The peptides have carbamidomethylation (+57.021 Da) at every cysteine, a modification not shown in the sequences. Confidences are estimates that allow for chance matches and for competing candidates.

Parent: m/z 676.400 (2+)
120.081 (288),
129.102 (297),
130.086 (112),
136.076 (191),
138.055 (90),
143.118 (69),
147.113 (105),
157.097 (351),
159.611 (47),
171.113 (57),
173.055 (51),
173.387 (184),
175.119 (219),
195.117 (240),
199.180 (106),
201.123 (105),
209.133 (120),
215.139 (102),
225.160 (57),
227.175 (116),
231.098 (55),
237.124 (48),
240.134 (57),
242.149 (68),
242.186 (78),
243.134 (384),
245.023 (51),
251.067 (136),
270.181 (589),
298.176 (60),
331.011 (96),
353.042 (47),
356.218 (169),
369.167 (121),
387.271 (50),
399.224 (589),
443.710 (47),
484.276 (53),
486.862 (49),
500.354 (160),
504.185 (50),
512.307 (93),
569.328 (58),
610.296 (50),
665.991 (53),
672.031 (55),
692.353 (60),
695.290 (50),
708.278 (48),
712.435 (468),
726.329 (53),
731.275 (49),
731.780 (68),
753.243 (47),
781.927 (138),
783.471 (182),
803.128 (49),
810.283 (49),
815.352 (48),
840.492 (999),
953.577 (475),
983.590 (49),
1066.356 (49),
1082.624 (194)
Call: (carb)-LLELGAPDIIVR (confidence 0.90)
Calculated monoisotopic mass: 1350.7871 Da
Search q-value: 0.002
Observed mass: 1350.785 Da
Order not shown by the fragments: P7-D8, I10-V11
Fragment assignments:
mz,ion
129.102,a1+
143.118,LG-CO internal
157.097,b1+
171.113,LG internal
175.119,y1+
199.180,II-CO internal
215.139,LE-CO internal
227.175,II internal
242.149,LGA internal
242.186,a2+
243.134,LE internal
270.181,b2+
356.218,LEL internal
387.271,y3+
399.224,b3+
500.354,y4+
512.307,b4+
569.328,b5+
712.435,y6+
783.471,y7+
840.492,y8+
953.577,y9+
1082.624,y10+

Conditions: Conditions of this sample: organism: human gut microbiota; material: fecal microbes (stool). Digestion enzyme: trypsin. The peptide ions were fragmented by HCD; the mass spectrometer was Orbitrap Fusion.